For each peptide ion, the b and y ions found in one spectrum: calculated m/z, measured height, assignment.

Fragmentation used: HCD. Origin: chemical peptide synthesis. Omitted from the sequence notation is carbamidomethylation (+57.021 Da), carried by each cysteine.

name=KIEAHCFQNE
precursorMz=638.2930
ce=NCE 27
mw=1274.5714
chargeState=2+
|| mz || relative abundance || Annotation ||
|| 148.060 || 145 || y1 ||
|| 242.186 || 102 || b2 ||
|| 262.103 || 634 || y2 ||
|| 370.181 || 90 || b6^2 ||
|| 371.229 || 191 || b3 ||
|| 390.162 || 211 || y3 ||
|| 442.266 || 156 || b4 ||
|| 443.716 || 130 || b7^2 ||
|| 507.745 || 742 || b8^2 ||
|| 537.230 || 125 || y4 ||
|| 564.766 || 1000 || b9^2 ||
|| 579.325 || 490 || b5 ||
|| 697.261 || 168 || y5 ||
|| 739.356 || 261 || b6 ||
|| 834.320 || 238 || y6 ||
|| 886.424 || 322 || b7 ||
|| 905.357 || 194 || y7 ||
|| 1014.483 || 594 || b8 ||
|| 1034.400 || 281 || y8 ||
|| 1128.526 || 45 || b9 ||
|| 1147.484 || 146 || y9 ||
$$$$

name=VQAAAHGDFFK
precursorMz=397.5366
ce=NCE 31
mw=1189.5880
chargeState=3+
|| mz || relative abundance || Annotation ||
|| 147.113 || 653 || y1 ||
|| 228.134 || 53 || b2 ||
|| 294.181 || 342 || y2 ||
|| 375.680 || 730 || b8^2 ||
|| 375.682 || 730 || y6^2 ||
|| 411.201 || 440 || y7^2 ||
|| 441.246 || 325 || b5 ||
|| 441.250 || 325 || y3 ||
|| 446.719 || 577 || y8^2 ||
|| 482.238 || 737 || y9^2 ||
|| 546.267 || 931 || y10^2 ||
|| 556.277 || 78 || y4 ||
|| 613.298 || 638 || y5 ||
|| 750.353 || 1000 || b8 ||
|| 750.357 || 1000 || y6 ||
|| 821.394 || 713 || y7 ||
|| 892.431 || 432 || y8 ||
|| 963.468 || 199 || y9 ||
$$$$

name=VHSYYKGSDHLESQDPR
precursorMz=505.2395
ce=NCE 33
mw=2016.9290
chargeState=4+
|| mz || relative abundance || Annotation ||
|| 175.119 || 121 || y1 ||
|| 237.135 || 248 || b2 ||
|| 272.172 || 1000 || y2 ||
|| 324.167 || 51 || b3 ||
|| 387.199 || 20 || y3 ||
|| 392.181 || 21 || b10^3 ||
|| 472.890 || 13 || b12^3 ||
|| 487.230 || 31 || b4 ||
|| 491.241 || 15 || y8^2 ||
|| 501.900 || 6 || b13^3 ||
|| 511.243 || 6 || y13^3 ||
|| 515.257 || 38 || y4 ||
|| 519.238 || 19 || b9^2 ||
|| 582.929 || 6 || b15^3 ||
|| 587.767 || 67 || b10^2 ||
|| 592.271 || 7 || y10^2 ||
|| 594.608 || 7 || y15^3 ||
|| 602.289 || 148 || y5 ||
|| 620.781 || 80 || y11^2 ||
|| 640.294 || 28 || y16^3 ||
|| 644.309 || 18 || b11^2 ||
|| 650.293 || 46 || b5 ||
|| 684.829 || 21 || y12^2 ||
|| 708.831 || 20 || b12^2 ||
|| 731.332 || 143 || y6 ||
|| 766.360 || 20 || y13^2 ||
|| 844.416 || 42 || y7 ||
|| 981.475 || 7 || y8 ||
$$$$

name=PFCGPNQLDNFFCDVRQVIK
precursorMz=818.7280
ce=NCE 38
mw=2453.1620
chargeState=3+
|| mz || relative abundance || Annotation ||
|| 147.113 || 743 || y1 ||
|| 245.128 || 943 || b2 ||
|| 260.197 || 368 || y2 ||
|| 359.265 || 86 || y3 ||
|| 371.750 || 126 || y6^2 ||
|| 405.159 || 707 || b3 ||
|| 462.181 || 389 || b4 ||
|| 643.425 || 223 || y5 ||
|| 673.276 || 211 || b6 ||
|| 713.369 || 170 || y11^2 ||
|| 742.493 || 1000 || y6 ||
|| 770.882 || 88 || y12^2 ||
|| 801.335 || 338 || b7 ||
|| 857.520 || 254 || y7 ||
|| 1017.551 || 698 || y8 ||
|| 1025.512 || 104 || y17^2 ||
|| 1029.446 || 146 || b9 ||
|| 1143.489 || 108 || b10 ||
|| 1164.619 || 661 || y9 ||
|| 1311.688 || 226 || y10 ||
|| 1425.731 || 319 || y11 ||
|| 1540.758 || 370 || y12 ||
|| 1653.842 || 150 || y13 ||
$$$$

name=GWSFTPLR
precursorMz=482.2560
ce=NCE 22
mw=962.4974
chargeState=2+
|| mz || relative abundance || Annotation ||
|| 175.119 || 8 || y1 ||
|| 244.108 || 565 || b2 ||
|| 288.203 || 6 || y2 ||
|| 331.140 || 87 || b3 ||
|| 360.706 || 20 || y6^2 ||
|| 385.256 || 131 || y3 ||
|| 478.208 || 7 || b4 ||
|| 486.303 || 194 || y4 ||
|| 579.256 || 8 || b5 ||
|| 633.372 || 255 || y5 ||
|| 720.404 || 1000 || y6 ||
$$$$

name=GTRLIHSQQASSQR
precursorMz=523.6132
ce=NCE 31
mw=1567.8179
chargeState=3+
|| mz || relative abundance || Annotation ||
|| 175.119 || 199 || y1 ||
|| 339.706 || 610 || b6^2 ||
|| 383.222 || 367 || b7^2 ||
|| 390.210 || 77 || y3 ||
|| 446.218 || 43 || y8^2 ||
|| 447.251 || 365 || b8^2 ||
|| 477.242 || 619 || y4 ||
|| 511.281 || 521 || b9^2 ||
|| 514.747 || 240 || y9^2 ||
|| 541.346 || 420 || b5 ||
|| 546.799 || 260 || b10^2 ||
|| 548.279 || 1000 || y5 ||
|| 676.337 || 812 || y6 ||
|| 678.405 || 651 || b6 ||
|| 765.437 || 135 || b7 ||
|| 804.396 || 285 || y7 ||
|| 891.428 || 455 || y8 ||
|| 893.495 || 119 || b8 ||
$$$$

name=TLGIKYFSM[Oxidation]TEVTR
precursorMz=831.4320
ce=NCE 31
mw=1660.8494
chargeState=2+
|| mz || relative abundance || Annotation ||
|| 175.119 || 140 || y1 ||
|| 215.139 || 340 || b2 ||
|| 272.160 || 1000 || b3 ||
|| 276.167 || 56 || y2 ||
|| 375.235 || 87 || y3 ||
|| 385.245 || 200 || b4 ||
|| 504.278 || 24 || y4 ||
|| 513.340 || 48 || b5 ||
|| 605.325 || 81 || y5 ||
|| 639.313 || 411 || y10^2 ||
|| 676.403 || 225 || b6 ||
|| 695.855 || 66 || y11^2 ||
|| 724.366 || 314 || y12^2 ||
|| 752.361 || 49 || y6 ||
|| 780.908 || 45 || y13^2 ||
|| 823.471 || 95 || b7 ||
|| 839.393 || 271 || y7 ||
|| 986.461 || 508 || y8 ||
|| 1149.525 || 790 || y9 ||
|| 1277.620 || 356 || y10 ||
|| 1287.629 || 17 || b11 ||
|| 1447.725 || 82 || y12 ||
$$$$

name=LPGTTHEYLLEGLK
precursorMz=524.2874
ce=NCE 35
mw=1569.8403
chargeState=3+
|| mz || relative abundance || Annotation ||
|| 147.113 || 746 || y1 ||
|| 159.113 || 213 || y3^2 ||
|| 211.144 || 412 || b2 ||
|| 260.197 || 156 || y2 ||
|| 268.166 || 133 || b3 ||
|| 304.164 || 51 || b6^2 ||
|| 317.218 || 341 || y3 ||
|| 446.261 || 205 || y4 ||
|| 450.217 || 154 || b8^2 ||
|| 506.759 || 61 || b9^2 ||
|| 551.301 || 329 || y9^2 ||
|| 559.345 || 312 || y5 ||
|| 601.824 || 146 || y10^2 ||
|| 652.348 || 124 || y11^2 ||
|| 672.429 || 97 || y6 ||
|| 680.859 || 663 || y12^2 ||
|| 729.385 || 1000 || y13^2 ||
|| 736.362 || 64 || b7 ||
|| 835.492 || 296 || y7 ||
|| 899.426 || 114 || b8 ||
|| 964.535 || 187 || y8 ||
|| 1012.510 || 71 || b9 ||
$$$$